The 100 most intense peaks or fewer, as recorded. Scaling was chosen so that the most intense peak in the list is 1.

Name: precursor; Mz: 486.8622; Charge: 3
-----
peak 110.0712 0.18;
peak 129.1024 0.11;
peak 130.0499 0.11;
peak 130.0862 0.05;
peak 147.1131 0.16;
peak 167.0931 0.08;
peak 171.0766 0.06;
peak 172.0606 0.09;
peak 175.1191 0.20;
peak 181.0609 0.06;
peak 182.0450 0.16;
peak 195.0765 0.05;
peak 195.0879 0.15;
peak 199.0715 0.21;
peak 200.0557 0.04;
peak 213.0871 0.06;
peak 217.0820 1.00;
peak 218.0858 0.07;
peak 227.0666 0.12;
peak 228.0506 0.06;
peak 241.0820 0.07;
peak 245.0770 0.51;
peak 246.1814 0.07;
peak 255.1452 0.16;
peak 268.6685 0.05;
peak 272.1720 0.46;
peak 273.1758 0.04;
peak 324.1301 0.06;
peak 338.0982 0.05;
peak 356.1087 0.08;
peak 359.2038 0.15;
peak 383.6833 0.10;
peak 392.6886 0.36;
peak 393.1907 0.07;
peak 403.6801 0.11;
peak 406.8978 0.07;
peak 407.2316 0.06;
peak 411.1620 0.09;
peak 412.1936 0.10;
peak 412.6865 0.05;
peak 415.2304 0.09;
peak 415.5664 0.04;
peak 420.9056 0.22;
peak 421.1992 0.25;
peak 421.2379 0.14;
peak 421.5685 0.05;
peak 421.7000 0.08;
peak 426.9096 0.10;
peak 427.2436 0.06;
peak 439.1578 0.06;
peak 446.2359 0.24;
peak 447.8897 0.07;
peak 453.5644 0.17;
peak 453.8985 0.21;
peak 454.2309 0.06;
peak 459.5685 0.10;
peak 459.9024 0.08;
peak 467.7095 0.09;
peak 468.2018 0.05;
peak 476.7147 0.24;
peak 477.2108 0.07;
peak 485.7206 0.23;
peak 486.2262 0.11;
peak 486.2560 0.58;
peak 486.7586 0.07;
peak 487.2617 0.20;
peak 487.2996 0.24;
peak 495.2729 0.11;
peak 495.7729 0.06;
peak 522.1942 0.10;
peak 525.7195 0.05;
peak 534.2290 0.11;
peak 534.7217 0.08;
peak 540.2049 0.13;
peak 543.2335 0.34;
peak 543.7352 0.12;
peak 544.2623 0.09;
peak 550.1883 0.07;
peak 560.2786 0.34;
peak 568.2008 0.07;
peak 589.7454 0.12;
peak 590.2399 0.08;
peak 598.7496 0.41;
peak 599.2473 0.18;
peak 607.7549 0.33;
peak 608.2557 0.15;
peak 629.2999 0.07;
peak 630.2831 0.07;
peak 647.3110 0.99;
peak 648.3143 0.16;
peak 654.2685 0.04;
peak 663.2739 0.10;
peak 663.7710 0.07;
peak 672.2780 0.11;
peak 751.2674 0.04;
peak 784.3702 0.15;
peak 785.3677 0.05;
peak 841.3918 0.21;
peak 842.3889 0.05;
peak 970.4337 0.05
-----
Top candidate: N[+0.9840]EEDEGHSNSSPR
ID confidence: secure, 99%
Elemental formula: C55H83N19O28
Mass error: -0.5 ppm
Intensity explained: 62%
Cleavages seen: 12 of 12
Protein: Heterogeneous nuclear ribonucleoprotein D0 (HNRNPD, Q14103)
Observed mass: 1457.565 Da
Stretches of unproven order: none
Labelled peaks: 175.1191 -> y1 +R, 272.1720 -> y2 +P, 359.2038 -> y3 +S, 446.2359 -> y4 +S, 560.2786 -> y5 +N, 647.3110 -> y6 +S, 784.3702 -> y7 +H, 392.6886 -> y7^2, 841.3918 -> y8 +G, 421.1992 -> y8^2, 970.4337 -> y9 +E, 543.2335 -> y10^2 +D, 607.7549 -> y11^2 +E, 672.2780 -> y12^2 +E, 245.0770 -> b2 +N[+0.9840]E, 255.1452 -> y2-NH3, 629.2999 -> y6-H2O, 630.2831 -> y6-NH3, 383.6833 -> y7-H2O^2, 412.1936 -> y8-H2O^2, 412.6865 -> y8-NH3^2, 476.7147 -> y9-H2O^2, 534.2290 -> y10-H2O^2, 534.7217 -> y10-NH3^2, 598.7496 -> y11-H2O^2, 663.2739 -> y12-H2O^2, 227.0666 -> b2-H2O, 228.0506 -> b2-NH3, 356.1087 -> b3-H2O, 217.0820 -> a2, 167.0931 -> int GH-CO, 195.0879 -> int GH, 324.1301 -> int EGH, 411.1620 -> int EGHS, 439.1578 -> int DEGH, 110.0712 -> immonium H, 218.0858 -> a2 iso1, 273.1758 -> y2 iso1, 393.1907 -> y7^2 iso1, 421.7000 -> y8^2 iso1, 543.7352 -> y10^2 iso1, 599.2473 -> y11-H2O^2 iso1, 608.2557 -> y11^2 iso1, 648.3143 -> y6 iso1, 663.7710 -> y12-H2O^2 iso1, 785.3677 -> y7 iso1, 842.3889 -> y8 iso1

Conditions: The analysed material came from Homo sapiens. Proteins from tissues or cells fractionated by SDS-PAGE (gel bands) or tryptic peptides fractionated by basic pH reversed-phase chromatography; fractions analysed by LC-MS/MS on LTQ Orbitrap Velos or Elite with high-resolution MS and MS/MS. Sample conditions: clinical group: histologically normal; time: adult; material: natural killer cells; extract: SDS-PAGE gel protein fractionation; method: gel fractionation, LTQ Orbitrap Elite; fraction: 15. For digestion, trypsin was used. The peptide ions were fragmented by HCD.